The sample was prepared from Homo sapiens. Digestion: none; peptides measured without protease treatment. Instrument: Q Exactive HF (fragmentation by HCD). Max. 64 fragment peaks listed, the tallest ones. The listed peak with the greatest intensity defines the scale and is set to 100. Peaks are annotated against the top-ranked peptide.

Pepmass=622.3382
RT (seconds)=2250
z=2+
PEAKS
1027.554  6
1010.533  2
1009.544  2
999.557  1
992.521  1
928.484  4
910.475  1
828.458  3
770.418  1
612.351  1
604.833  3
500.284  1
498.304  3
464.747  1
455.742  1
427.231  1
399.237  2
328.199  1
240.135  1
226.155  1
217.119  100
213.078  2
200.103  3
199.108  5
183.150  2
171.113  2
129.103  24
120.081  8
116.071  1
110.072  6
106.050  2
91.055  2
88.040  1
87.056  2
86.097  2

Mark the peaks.
217.119,y2
200.103,b2
328.199,b3
399.237,b4
498.304,b5
612.351,b6
770.418,b8
928.484,b10
464.747,b10++
1027.554,b11
199.108,y2-H2O
427.231,b9-H2O++
910.475,b10-H2O
455.742,b10-H2O++
1009.544,b11-H2O
1010.533,b11-NH3
999.557,a11
171.113,int(AV)
87.056,imm. N

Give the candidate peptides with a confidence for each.
AQKAVNSATGVPT
Assignment confidence: 99%

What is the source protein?
Polyadenylate-binding protein 1 (PABPC1, P11940), residues 623 to 635.

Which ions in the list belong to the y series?
y2.

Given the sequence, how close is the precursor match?
The calculated m/z equals 622.3357; accordingly, the error equals +4.0 ppm.

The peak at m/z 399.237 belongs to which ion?
Ion b4 is the peak at m/z 399.237: the first 4 residues (AQKA), charge 1+.